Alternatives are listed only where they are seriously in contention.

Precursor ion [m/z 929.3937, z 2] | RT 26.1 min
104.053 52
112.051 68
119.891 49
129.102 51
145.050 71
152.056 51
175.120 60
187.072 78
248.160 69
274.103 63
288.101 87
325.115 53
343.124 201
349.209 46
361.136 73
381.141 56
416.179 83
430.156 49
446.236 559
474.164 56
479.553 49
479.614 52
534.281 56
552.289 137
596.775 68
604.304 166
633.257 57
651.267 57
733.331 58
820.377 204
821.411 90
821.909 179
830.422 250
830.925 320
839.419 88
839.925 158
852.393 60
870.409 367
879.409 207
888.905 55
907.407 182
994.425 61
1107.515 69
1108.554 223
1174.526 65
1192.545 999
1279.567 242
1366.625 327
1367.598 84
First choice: ADSSMSSPTSSSEGTPSSR
Posterior probability: 0.99
Also possible: n/a
Mods: none; Monoisotopic mass: 1856.7694 Da; Mass error: +1.8 ppm; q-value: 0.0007; Order taken from the database: A1-D2, M5-S6, P8-S10, S12-E13, G14-T15, P16-S18
Fragment matches: y12 1192.545, y4 446.236, y13 1279.567, y8 820.377, b4-H2O 343.124, y9 907.407, y6 604.304, b2 187.072, b4 361.136, y12 2+ 596.775, y12-H2O 1174.526, b3 274.103, y1 175.120, b5-H2O 474.164, imm(M) 104.053

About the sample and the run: The specimen is from Drosophila melanogaster. Digested with trypsin. Recorded with HCD fragmentation (instrument: Q Exactive).